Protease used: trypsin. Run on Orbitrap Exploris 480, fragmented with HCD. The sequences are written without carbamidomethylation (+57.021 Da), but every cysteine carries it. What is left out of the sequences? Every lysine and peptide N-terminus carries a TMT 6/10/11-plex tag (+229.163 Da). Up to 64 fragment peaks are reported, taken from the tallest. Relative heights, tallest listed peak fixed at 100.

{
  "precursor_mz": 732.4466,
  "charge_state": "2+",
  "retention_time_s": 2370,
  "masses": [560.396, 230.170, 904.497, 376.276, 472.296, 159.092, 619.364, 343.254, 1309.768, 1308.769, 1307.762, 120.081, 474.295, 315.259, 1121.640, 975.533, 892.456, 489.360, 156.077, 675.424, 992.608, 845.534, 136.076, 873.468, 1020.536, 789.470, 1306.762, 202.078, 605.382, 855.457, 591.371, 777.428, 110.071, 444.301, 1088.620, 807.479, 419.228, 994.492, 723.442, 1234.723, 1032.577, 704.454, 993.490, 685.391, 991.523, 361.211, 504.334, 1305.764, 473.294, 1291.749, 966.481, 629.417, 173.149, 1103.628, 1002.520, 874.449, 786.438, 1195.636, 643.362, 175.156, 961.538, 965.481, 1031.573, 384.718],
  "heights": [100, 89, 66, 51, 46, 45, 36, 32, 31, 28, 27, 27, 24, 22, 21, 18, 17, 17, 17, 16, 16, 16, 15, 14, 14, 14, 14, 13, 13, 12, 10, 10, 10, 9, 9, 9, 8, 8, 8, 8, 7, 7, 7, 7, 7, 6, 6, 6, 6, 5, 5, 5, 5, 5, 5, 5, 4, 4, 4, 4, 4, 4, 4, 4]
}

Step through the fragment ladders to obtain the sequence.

Precursor (2+) at m/z 732.4466: neutral mass 1462.879 Da.

Take water plus a proton (19.018) as the start and read the y series from the C-terminus:
y1 376.276: +357.258 = K(+229.16)
y2 489.360: +113.084 = L/I
y3 560.396: +71.036 = A
y4 675.424: +115.028 = a mass that would fit D
y6 845.534: +170.110 = a gap, perhaps A + V, or G + L/I
y8 1121.640: +276.106 = a gap, perhaps E + F
Interval from the last y ion to the full peptide (MH+): 342.25 = L/I with the terminal +229.16

Take a proton (1.007) as the start and read the b series from the N-terminus:
b1 343.254: +342.247 = L/I with the terminal +229.16
b2 472.296: +129.042 = E
b3 619.364: +147.068 = F
b5 789.470: +170.106 = a gap, perhaps A + V, or G + L/I
b6 904.497: +115.027 = a mass that would fit D
b7 975.533: +71.036 = A
b8 1088.620: +113.087 = L/I
End of the b ladder to MH+ - H2O: 357.26 = K(+229.16)

What the steps support is LEF<170.106><115.027>ALK; they leave the rest open. Any L could be I.

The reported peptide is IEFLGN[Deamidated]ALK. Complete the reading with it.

- LG: calculated 170.106, observed 170.106
- N[Deamidated]: calculated 115.027, observed 115.027
Whole peptide: calculated 1462.880 Da, measured 1462.879.

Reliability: 99%
Explained peaks: {"120.081": "immonium F", "230.170": "tag ion", "315.259": "a1", "343.254": "b1", "376.276": "y1", "444.301": "a2", "472.296": "b2", "489.360": "y2", "560.396": "y3", "591.371": "a3", "619.364": "b3", "675.424": "y4", "723.442": "precursor-H2O++", "789.470": "b5", "845.534": "y6", "904.497": "b6", "975.533": "b7", "1088.620": "b8", "1103.628": "y8-H2O", "1121.640": "y8"}